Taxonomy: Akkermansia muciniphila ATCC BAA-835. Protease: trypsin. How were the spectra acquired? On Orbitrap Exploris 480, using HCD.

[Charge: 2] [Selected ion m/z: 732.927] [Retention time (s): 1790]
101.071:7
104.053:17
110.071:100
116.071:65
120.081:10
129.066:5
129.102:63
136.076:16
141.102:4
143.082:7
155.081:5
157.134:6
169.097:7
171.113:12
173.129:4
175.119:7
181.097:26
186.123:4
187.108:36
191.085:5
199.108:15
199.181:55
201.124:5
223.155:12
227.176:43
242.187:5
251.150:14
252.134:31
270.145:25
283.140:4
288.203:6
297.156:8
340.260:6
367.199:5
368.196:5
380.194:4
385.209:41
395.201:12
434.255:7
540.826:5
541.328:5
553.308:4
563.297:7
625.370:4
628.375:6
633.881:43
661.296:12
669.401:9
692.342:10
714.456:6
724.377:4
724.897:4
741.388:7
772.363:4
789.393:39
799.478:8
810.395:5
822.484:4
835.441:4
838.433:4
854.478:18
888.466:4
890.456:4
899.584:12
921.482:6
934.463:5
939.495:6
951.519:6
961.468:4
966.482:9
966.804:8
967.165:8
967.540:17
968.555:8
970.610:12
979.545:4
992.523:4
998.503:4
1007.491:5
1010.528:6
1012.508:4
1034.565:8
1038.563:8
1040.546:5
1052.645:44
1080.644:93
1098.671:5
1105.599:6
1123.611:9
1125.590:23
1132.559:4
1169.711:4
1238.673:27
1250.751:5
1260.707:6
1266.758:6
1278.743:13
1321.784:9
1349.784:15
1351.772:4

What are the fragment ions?
116.07  y1
169.10  y2-18
187.11  y2
199.18  a2
227.18  b2
270.15  y3-18
340.26  b3
367.20  y4-18
385.21  y4
540.83  b10^2+
541.33  b10^2+ iso1
563.30  y11^2+
822.48  y8
951.52  y9
1038.56  y10
1052.65  a10
1080.64  b10
1125.59  y11
1238.67  y12
1250.75  a12
1278.74  b12
1321.78  a13
1349.78  b13
1351.77  y13

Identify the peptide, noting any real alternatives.
* LILSSERPAIPTAP - 99%